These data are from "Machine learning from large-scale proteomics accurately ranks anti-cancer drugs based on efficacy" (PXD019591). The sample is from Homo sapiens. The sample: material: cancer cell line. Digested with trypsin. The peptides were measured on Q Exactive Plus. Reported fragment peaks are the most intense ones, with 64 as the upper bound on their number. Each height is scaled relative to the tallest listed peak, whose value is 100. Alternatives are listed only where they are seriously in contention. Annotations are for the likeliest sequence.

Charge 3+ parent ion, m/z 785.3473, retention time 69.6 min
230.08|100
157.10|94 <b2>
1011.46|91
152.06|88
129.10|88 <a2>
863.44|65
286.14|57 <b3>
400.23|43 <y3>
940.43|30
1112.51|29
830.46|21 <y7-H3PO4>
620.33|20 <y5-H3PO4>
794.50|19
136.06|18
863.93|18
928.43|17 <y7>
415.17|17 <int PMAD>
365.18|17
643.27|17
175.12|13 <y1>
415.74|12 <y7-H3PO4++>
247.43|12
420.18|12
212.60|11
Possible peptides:
- GVEFPMADLDALS[+79.9663]PIHT[+79.9663]PQR (confidence 90%)
Modifications: phosphorylation on S13 and phosphorylation on T17
Precursor error: -0.6 ppm
Backbone bonds with an ion: 5 of 19
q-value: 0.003
From protein: TOM1-like protein 2 (TOM1L2, Q6ZVM7)
Residues: 148-167
Measured neutral mass: 2353.020 Da
Residues the ladder does not order: G1-V2, F4-S13, P14-T17, P18-Q19